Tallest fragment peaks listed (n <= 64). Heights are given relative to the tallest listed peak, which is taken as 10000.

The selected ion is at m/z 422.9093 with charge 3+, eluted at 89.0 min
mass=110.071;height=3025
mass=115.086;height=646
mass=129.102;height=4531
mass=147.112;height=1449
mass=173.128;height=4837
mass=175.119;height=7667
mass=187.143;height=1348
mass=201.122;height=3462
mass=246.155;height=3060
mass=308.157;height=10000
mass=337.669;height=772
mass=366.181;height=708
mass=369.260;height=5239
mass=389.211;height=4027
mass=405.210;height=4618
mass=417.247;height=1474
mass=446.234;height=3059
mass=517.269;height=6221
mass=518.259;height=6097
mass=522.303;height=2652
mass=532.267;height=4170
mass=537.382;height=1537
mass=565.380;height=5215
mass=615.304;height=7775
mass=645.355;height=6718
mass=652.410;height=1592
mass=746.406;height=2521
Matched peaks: 175.119 = y1 | 389.211 = y3 | 518.259 = y4 | 615.304 = y5 | 308.157 = y5^2 | 369.260 = b3 | 565.380 = b5 | 652.410 = b6 | 537.382 = a5
Sequences that fit:
- VRIPVSPEVDR: secure
PTMs: none | Chemical formula: C55H95N17O17 | Precursor error: -2.5 ppm | Explained intensity: 47% | Bond coverage: 6 of 10 | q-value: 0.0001 | Organism: Pseudomonas putida | Precursor neutral mass: 1265.706 Da | Order not fixed by the main ion series: V1-I3, P4-V5, V9-D10

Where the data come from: Material from Pseudomonas putida KT2440 was analysed. Digestion protease: trypsin. Data were collected on LTQ Orbitrap XL.